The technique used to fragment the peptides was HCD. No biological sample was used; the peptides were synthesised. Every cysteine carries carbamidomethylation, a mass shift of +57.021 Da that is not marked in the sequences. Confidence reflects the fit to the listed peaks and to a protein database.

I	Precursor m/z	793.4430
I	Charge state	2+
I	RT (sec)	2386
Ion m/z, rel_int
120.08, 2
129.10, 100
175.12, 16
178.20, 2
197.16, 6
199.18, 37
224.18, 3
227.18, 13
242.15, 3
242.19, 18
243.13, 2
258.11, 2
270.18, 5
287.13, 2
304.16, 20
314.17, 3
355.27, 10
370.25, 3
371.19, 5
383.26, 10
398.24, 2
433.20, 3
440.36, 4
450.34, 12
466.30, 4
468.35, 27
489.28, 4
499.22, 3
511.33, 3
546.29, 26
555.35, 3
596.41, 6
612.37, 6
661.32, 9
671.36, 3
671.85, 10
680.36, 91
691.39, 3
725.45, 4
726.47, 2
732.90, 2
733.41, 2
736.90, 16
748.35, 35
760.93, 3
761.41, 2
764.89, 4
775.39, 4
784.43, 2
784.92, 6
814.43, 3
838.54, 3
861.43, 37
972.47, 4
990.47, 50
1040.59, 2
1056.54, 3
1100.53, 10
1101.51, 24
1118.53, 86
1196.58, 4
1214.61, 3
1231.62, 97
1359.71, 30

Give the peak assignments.
* 175.12 = y1
* 304.16 = y2
* 546.29 = y4
* 661.32 = y5
* 748.35 = y6
* 861.43 = y7
* 990.47 = y8
* 1118.53 = y9
* 1231.62 = y10
* 1359.71 = y11
* 680.36 = y11++
* 736.90 = y12++
* 227.18 = b2
* 355.27 = b3
* 468.35 = b4
* 596.41 = b5
* 725.45 = b6
* 838.54 = b7
* 287.13 = y2-NH3
* 972.47 = y8-H2O
* 1100.53 = y9-H2O
* 1101.51 = y9-NH3
* 671.36 = y11-H2O++
* 671.85 = y11-NH3++
* 450.34 = b4-H2O
* 199.18 = a2
* 440.36 = a4
* 242.15 = int LQ
* 242.19 = int IK
* 243.13 = int EL
* 258.11 = int QE
* 370.25 = int KLQ
* 371.19 = int LQE

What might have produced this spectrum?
{"IIKLQELSDLEER": 0.99}

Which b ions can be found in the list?
b2, b3, b4, b5, b6 and b7.